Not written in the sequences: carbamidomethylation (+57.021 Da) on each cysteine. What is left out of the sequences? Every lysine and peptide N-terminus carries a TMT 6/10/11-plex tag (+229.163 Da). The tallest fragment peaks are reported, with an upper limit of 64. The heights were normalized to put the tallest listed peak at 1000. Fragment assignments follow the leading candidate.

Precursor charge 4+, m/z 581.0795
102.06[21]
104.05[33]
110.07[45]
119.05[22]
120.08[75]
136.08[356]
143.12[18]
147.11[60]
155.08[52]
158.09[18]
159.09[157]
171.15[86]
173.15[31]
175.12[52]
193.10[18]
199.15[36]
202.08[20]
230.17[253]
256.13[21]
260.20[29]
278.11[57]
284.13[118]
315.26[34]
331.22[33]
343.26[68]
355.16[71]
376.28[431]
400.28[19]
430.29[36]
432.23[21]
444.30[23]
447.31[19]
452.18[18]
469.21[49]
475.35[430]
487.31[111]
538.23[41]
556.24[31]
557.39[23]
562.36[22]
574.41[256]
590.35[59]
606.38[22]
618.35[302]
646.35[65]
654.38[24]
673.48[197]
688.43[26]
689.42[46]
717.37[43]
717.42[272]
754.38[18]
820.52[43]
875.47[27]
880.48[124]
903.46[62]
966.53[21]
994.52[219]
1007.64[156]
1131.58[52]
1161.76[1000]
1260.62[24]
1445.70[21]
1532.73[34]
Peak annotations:
m/z 376.28: y1
m/z 475.35: y2
m/z 136.08: imm Y
m/z 618.35: b4
m/z 717.42: b5
m/z 574.41: y3
m/z 230.17: whole tag
m/z 994.52: b7
m/z 673.48: y4
m/z 880.48: b6
m/z 284.13: int PGE
m/z 487.31: b3
m/z 171.15: int VV-CO
m/z 355.16: int PGEA
m/z 590.35: a4
m/z 278.11: int YN
m/z 1131.58: b9-NH3
m/z 155.08: int PG
m/z 469.21: int PGEAN
m/z 689.42: a5
m/z 199.15: int VV
m/z 430.29: b2
m/z 1532.73: b13-NH3
m/z 331.22: b1
m/z 104.05: imm M
m/z 556.24: int PGEANS
m/z 1260.62: b10-NH3
m/z 557.39: y3-NH3
m/z 102.06: imm E
m/z 966.53: a7
m/z 1445.70: b12-NH3
m/z 202.08: int NS
ID: TVGMVYNPGEANSVVVVK - 99%
Modifications: only the fixed ones
Mass error: +1.0 ppm
Explained intensity: 63%
Backbone bonds with an ion: 11 of 17
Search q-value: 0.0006
Protein: ABC transporter substrate-binding protein (H16_A1399, Q0KBT6)
Position in protein: 164-181
Neutral mass: 2320.289 Da
Order taken from the database: P8-V14

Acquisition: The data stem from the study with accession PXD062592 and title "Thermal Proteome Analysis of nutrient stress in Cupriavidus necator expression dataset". The sample was prepared from Cupriavidus necator H16. Sample conditions: strain: H16; material: cells. Protein digestion was performed with trypsin. What were the spectra measured on? Q Exactive. Fragment m/z values are singly charged equivalents where a charge could be assigned, and as recorded otherwise.